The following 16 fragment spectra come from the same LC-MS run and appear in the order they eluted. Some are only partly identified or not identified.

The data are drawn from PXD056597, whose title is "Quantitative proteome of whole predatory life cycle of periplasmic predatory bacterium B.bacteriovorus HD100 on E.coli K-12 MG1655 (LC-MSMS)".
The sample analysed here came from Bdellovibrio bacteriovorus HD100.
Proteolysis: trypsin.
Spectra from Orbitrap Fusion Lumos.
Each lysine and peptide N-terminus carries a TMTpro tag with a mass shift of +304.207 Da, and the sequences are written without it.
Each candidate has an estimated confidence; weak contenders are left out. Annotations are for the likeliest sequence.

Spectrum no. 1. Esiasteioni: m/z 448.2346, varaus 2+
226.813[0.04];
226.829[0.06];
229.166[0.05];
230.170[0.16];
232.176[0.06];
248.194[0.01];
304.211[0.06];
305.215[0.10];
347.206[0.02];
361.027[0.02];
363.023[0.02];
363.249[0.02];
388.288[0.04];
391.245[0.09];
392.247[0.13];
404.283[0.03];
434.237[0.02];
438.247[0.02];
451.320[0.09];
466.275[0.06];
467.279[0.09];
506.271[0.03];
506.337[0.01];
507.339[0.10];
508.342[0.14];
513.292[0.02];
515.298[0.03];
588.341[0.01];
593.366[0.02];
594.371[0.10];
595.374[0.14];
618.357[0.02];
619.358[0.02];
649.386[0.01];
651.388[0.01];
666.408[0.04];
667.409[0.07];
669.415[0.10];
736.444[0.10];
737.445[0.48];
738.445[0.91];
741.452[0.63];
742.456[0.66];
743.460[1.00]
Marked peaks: no ion series assigned
Candidates, best first: no reliable match

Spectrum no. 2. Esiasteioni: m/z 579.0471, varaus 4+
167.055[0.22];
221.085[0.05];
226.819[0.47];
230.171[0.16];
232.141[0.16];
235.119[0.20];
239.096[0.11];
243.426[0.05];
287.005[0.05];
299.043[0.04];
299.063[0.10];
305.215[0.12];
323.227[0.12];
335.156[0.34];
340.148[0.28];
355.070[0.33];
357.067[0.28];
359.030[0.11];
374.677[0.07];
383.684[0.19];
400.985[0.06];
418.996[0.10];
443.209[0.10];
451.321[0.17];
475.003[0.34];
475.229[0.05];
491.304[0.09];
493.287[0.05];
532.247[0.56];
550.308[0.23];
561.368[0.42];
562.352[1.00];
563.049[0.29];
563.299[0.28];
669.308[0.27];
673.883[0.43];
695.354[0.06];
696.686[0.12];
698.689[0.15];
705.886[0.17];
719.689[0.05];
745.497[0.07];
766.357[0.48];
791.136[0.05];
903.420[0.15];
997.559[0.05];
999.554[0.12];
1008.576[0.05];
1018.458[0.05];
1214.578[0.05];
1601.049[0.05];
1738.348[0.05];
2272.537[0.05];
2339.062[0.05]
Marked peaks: no ion series assigned
Candidates, best first: none found

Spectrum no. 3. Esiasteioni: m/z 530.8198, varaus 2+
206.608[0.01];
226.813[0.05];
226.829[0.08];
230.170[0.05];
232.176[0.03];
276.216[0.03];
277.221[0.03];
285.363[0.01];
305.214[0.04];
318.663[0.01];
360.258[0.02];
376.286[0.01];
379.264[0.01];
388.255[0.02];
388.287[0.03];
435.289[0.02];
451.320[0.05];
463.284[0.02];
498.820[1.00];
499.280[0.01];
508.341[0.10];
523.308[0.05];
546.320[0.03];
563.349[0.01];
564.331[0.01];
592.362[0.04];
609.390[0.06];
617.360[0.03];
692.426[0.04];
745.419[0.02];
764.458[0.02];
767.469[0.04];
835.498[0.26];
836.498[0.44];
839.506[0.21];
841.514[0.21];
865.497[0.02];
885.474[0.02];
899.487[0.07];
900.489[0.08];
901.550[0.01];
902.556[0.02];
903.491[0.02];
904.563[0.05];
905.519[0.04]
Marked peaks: no ion series assigned
Candidates, best first: unassigned

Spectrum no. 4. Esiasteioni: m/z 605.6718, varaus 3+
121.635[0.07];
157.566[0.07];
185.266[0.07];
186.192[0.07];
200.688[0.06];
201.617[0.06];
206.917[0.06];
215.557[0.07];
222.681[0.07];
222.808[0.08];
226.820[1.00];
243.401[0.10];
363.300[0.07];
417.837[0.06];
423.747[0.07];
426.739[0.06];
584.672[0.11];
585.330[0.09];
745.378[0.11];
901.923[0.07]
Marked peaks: no ion series assigned
Candidates, best first: no reliable match

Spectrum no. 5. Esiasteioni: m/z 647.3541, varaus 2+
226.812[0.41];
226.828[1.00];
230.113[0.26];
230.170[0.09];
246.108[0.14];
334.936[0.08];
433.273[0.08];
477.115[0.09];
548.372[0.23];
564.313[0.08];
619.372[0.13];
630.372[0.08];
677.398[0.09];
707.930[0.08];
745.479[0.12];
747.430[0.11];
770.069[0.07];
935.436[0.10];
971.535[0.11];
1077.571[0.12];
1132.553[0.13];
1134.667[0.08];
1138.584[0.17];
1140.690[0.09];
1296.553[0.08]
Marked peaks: no ion series assigned
Candidates, best first: no confident match

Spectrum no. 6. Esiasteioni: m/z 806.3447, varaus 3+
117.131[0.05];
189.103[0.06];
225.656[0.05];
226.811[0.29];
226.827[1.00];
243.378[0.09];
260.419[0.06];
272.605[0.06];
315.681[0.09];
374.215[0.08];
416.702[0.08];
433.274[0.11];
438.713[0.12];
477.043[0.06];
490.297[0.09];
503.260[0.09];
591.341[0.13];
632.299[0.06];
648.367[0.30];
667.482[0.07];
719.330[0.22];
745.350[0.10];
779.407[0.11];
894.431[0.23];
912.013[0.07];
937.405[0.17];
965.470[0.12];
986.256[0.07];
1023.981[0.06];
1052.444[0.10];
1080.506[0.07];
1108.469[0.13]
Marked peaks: no ion series assigned
Candidates, best first: unknown

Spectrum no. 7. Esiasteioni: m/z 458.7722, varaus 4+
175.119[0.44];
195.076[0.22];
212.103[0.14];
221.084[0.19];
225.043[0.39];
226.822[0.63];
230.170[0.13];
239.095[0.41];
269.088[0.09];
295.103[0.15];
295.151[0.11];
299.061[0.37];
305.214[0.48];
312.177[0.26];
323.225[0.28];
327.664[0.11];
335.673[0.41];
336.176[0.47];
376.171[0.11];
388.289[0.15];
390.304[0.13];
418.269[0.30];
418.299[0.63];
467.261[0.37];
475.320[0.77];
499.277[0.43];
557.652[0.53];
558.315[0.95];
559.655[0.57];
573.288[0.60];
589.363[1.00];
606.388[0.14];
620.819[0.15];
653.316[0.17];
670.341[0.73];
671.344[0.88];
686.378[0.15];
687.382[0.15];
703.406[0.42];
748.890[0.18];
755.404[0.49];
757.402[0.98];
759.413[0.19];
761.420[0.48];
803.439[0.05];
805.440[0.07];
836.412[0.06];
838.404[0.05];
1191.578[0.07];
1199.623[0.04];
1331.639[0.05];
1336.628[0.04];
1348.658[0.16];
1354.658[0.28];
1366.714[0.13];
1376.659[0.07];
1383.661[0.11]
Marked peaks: no ion series assigned
Candidates, best first: not identified

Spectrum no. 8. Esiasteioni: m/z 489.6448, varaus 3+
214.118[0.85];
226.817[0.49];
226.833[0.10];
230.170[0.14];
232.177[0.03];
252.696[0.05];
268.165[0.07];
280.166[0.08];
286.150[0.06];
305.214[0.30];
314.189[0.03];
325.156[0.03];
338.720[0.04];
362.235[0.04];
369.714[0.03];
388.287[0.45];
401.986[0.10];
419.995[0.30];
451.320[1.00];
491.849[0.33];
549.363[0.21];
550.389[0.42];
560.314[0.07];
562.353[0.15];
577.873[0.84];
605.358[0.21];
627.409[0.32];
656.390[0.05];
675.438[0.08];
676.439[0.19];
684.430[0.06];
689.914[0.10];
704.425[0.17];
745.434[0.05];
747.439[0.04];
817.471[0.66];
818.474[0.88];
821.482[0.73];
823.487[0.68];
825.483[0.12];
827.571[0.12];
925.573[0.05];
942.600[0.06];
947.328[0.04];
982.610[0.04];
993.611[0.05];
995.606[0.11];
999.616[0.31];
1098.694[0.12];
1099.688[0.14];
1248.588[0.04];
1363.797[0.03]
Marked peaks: no ion series assigned
Candidates, best first: unassigned

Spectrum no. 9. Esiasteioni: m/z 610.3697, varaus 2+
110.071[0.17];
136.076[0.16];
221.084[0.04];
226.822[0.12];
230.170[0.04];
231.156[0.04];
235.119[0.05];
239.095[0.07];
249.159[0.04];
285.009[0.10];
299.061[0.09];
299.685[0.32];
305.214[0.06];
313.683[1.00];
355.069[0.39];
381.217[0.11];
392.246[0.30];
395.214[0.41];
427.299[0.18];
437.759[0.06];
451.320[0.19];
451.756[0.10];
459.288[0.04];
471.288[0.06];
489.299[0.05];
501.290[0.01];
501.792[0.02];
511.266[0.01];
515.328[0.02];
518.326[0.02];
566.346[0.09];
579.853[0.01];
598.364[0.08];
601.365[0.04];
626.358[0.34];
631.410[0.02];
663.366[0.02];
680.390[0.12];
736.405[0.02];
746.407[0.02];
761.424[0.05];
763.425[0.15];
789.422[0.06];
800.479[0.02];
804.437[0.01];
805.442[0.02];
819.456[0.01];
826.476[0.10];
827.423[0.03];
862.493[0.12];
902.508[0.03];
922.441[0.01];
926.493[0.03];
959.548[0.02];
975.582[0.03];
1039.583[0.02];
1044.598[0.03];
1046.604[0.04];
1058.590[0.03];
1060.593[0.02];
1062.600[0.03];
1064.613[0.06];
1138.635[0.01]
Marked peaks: no ion series assigned
Candidates, best first: no peptide assigned
Several fragments fit a peptide of similar m/z: SPHYIVM(+15.99)NDK, charge 3, m/z 610.00; its peaks: y1 = 451.320; b2 = 489.299; y2 = 566.346; b3 = 626.358; y3 = 680.390; b4 = 789.422; y4 = 827.423; b5 = 902.508; y5 = 926.493; y6 = 1039.583

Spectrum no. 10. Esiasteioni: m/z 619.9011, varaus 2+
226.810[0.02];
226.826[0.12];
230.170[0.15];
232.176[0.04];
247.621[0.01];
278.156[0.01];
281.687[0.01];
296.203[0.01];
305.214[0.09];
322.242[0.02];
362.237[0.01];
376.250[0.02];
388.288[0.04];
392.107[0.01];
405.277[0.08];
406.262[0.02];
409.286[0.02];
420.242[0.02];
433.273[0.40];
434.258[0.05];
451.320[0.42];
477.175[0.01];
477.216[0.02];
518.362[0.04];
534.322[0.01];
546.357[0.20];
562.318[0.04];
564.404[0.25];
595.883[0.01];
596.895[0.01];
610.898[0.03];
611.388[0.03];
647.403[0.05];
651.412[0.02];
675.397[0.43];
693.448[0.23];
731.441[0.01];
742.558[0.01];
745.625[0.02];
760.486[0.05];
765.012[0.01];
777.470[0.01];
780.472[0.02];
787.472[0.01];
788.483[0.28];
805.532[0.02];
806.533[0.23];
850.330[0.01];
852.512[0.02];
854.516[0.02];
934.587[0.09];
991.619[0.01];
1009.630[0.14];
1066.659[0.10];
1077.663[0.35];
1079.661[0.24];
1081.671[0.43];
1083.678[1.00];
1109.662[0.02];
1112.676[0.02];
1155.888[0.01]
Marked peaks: no ion series assigned
Candidates, best first: no confident match

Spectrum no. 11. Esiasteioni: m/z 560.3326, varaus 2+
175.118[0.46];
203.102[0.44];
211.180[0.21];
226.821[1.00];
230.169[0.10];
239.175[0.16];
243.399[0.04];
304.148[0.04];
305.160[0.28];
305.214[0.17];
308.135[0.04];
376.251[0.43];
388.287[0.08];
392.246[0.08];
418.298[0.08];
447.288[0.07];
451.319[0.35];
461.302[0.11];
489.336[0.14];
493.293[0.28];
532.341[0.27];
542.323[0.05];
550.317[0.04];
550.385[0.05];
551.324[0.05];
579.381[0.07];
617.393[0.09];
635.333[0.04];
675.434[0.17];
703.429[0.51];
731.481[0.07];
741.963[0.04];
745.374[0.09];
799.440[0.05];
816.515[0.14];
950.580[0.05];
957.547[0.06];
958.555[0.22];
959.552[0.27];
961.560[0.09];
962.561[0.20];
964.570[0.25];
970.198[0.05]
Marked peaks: b4 = 703.429; y2 = 203.102; b2 = 493.293; a4 = 675.434; tag ion = 305.214; b5 = 816.515; b1 = 392.246; precursor-H2O²⁺ = 551.324; y3 = 304.148
Candidates, best first: {"STPILTPS": 0.65, "another sequence or form": 0.35}

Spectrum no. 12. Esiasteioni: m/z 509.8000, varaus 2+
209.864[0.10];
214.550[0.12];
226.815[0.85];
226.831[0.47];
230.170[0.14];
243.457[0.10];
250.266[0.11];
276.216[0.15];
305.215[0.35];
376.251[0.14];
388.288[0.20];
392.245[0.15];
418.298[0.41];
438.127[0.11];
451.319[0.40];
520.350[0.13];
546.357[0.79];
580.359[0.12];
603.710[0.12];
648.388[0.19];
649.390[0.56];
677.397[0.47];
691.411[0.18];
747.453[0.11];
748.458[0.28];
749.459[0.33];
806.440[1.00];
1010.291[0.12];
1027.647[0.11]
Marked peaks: no ion series assigned
Candidates, best first: not identified

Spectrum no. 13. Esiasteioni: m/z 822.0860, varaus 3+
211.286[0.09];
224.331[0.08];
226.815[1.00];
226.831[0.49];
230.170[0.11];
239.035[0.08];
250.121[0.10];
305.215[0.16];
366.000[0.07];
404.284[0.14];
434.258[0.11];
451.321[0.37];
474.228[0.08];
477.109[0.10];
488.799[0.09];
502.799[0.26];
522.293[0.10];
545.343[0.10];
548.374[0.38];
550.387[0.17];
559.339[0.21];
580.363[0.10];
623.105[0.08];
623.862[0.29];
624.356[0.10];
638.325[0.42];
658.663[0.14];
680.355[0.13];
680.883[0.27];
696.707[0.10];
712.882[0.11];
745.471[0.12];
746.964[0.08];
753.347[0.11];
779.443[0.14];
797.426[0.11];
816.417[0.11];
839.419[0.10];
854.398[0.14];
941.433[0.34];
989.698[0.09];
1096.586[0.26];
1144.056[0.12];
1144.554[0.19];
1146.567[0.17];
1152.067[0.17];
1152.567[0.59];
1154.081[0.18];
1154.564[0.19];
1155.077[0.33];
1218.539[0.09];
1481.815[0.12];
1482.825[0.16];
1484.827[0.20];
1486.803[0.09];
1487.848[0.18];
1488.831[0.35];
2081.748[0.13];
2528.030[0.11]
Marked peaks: y6 = 638.325; y9 = 941.433; b8²⁺ = 623.862; b9²⁺ = 680.883; b6²⁺ = 502.799; b7²⁺ = 559.339; tag ion = 305.215; y8 = 854.398; y7 = 753.347; b11-NH3²⁺ = 797.426; precursor-NH3³⁺ = 816.417; y11 = 1218.539; y5-NH3 = 474.228
Candidates, best first: {"IRGELMIENYSTDFSGATR": 0.90}
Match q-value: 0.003
Protein: Outer membrane protein beta-barrel domain-containing protein (Bd0100, Q6MRI0)

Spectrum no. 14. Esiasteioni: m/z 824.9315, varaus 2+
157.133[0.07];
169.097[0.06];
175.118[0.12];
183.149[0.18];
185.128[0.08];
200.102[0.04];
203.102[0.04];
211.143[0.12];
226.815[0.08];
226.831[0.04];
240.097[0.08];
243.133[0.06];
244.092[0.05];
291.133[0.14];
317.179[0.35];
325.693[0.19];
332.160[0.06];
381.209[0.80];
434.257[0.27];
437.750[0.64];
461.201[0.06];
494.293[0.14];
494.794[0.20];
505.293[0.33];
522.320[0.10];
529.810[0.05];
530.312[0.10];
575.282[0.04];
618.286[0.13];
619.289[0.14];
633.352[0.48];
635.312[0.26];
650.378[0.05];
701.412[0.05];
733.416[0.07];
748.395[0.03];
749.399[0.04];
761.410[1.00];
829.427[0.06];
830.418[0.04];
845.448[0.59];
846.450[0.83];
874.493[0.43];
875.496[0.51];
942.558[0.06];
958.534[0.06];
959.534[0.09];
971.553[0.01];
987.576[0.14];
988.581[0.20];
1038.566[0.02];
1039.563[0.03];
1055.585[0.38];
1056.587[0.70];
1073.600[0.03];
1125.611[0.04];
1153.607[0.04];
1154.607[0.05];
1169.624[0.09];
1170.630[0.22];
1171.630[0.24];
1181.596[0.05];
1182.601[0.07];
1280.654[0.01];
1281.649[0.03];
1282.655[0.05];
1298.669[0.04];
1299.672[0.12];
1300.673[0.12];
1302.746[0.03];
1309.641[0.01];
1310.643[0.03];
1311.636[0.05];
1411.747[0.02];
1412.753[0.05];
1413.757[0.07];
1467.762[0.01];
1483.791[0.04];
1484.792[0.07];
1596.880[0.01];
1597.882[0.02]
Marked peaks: no ion series assigned
Candidates, best first: no peptide assigned
Several fragments fit a peptide of similar m/z: EAQQLLALENPLPLPAYER, charge 3, m/z 823.79; its peaks: y1 = 175.118; b2 = 505.293; b3 = 633.352; y5 = 635.312; y6 = 748.395; b4 = 761.410; y7 = 845.448; b5 = 874.493; y8 = 958.534; b6 = 987.576; y9 = 1055.585; y10 = 1169.624; y11 = 1298.669

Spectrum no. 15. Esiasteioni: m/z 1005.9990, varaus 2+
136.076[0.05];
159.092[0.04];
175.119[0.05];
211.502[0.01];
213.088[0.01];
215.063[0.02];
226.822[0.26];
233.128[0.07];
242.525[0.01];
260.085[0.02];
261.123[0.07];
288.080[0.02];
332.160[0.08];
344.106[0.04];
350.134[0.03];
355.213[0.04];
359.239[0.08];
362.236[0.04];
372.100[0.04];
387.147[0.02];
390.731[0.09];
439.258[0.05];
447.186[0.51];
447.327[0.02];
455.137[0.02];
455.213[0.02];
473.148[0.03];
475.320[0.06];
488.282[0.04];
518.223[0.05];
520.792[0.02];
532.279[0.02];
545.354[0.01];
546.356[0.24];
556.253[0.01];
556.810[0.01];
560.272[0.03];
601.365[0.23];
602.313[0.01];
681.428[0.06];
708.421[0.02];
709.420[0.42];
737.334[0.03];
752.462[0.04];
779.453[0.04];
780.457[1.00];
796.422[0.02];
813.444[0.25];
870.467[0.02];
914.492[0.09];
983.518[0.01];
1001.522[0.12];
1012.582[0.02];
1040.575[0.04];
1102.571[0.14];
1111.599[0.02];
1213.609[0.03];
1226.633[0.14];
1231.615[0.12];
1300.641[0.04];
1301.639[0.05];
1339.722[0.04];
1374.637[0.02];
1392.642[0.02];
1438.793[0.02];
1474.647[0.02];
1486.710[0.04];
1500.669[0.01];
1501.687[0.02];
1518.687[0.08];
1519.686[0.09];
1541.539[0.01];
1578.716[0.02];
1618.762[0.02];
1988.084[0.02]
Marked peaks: no ion series assigned
Candidates, best first: none found

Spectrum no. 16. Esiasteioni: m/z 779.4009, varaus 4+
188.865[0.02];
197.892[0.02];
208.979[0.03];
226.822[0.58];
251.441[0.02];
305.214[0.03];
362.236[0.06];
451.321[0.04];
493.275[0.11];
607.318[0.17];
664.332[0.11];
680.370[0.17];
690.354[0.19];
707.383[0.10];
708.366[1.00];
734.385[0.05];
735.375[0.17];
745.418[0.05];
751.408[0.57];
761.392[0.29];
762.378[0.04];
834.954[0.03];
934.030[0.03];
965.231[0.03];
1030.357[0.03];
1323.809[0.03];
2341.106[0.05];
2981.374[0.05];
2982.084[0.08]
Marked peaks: no ion series assigned
Candidates, best first: unknown